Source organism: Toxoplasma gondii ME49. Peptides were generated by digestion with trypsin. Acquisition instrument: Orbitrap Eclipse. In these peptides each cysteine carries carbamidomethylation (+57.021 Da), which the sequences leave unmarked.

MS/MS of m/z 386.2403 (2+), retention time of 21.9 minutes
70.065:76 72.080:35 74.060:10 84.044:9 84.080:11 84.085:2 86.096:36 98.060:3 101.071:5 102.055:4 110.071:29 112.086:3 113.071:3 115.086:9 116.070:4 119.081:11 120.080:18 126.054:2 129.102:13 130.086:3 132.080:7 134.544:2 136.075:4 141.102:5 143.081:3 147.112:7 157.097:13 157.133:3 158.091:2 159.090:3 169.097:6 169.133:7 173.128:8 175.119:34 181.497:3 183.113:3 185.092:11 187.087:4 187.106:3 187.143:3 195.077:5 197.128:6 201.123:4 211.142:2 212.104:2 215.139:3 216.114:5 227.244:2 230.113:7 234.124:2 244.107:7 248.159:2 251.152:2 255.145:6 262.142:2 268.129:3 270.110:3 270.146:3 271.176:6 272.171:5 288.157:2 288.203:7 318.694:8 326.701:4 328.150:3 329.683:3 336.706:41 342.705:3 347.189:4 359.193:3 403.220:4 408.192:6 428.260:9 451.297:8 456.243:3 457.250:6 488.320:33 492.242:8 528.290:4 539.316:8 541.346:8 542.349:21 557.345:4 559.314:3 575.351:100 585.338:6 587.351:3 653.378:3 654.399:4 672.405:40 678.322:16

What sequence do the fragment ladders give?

Precursor neutral mass is 770.466 Da (m/z 386.2403, charge state 2+).

From the C-terminus, the y series, with water plus one proton (19.018) as its origin:
y1 175.119: +156.101 = R
y2 288.203: +113.084 = L/I
y4 488.320: +200.117 = a gap consistent with L/I + S, or T + V
y5 575.351: +87.031 = S
y6 672.405: +97.054 = P
Last y ion to MH+: 99.07 = V

Reading, N- to C-terminus: VPS[200.117 Da]LR (unresolved stretches are given as masses). I and L are not distinguished.

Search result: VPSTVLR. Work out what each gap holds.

The gap of 200.117 is TV, calculated 200.116.
Total: 770.465 Da calculated, 770.466 Da from the precursor.

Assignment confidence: very strong, 98%
Identified fragments: 70.07 (imm. P); 72.08 (imm. V); 74.06 (imm. T); 86.10 (imm. L/I); 112.09 (imm. R-NH3); 157.10 (int(PS-CO)); 158.09 (y1-NH3); 169.13 (a2); 173.13 (int(TV-CO)); 175.12 (y1); 183.11 (int(TV-H2O)); 185.09 (int(PS)); 197.13 (b2); 201.12 (int(TV)); 270.15 (int(STV-H2O)); 271.18 (y2-NH3); 288.16 (int(STV)); 288.20 (y2); 336.71 (y6^2+); 488.32 (y4); 557.35 (y5-H2O); 575.35 (y5); 654.40 (y6-H2O); 672.41 (y6)